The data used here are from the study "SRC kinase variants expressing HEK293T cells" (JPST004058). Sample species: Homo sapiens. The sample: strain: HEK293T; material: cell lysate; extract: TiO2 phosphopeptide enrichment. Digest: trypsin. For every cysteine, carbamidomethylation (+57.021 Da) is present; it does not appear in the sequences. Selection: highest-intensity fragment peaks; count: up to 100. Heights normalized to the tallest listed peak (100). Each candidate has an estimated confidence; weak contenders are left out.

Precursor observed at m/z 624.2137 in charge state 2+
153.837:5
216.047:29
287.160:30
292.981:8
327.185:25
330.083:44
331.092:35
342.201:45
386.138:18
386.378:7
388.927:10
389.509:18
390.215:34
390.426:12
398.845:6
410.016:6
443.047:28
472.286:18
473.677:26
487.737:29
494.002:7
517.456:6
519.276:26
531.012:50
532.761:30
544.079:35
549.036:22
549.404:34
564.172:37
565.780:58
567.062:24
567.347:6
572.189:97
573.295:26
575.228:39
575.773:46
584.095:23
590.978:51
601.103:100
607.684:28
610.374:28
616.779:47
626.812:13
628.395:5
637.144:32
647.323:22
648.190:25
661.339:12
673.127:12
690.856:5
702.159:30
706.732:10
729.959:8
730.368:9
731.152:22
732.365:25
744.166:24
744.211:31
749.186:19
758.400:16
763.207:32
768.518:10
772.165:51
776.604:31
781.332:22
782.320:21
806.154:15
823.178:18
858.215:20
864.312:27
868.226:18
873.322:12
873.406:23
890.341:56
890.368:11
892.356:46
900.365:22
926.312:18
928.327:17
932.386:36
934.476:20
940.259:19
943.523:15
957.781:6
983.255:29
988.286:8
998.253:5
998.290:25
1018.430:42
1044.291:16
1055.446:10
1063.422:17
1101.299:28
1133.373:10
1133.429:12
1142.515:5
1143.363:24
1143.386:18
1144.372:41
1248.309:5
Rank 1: NY[Phospho]Y[Phospho]EQWGK (confident)
Theoretical neutral mass: 1246.4097 Da; Bonds covered: 6 of 7; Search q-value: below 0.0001; Protein: Heterogeneous nuclear ribonucleoproteins A2/B1 (HNRNPA2B1, P22626); Residues: 39-46; Taxon: Homo sapiens; Measured neutral mass: 1246.413 Da; Order taken from the database: E4-Q5
Ions assigned:
mz,ion
390.215,y3
647.323,y5
890.341,y6
1133.373,y7
601.103,b3
858.215,b5
1044.291,b6
1101.299,b7
873.322,y6-NH3
330.083,a2
575.228,p-H3PO4++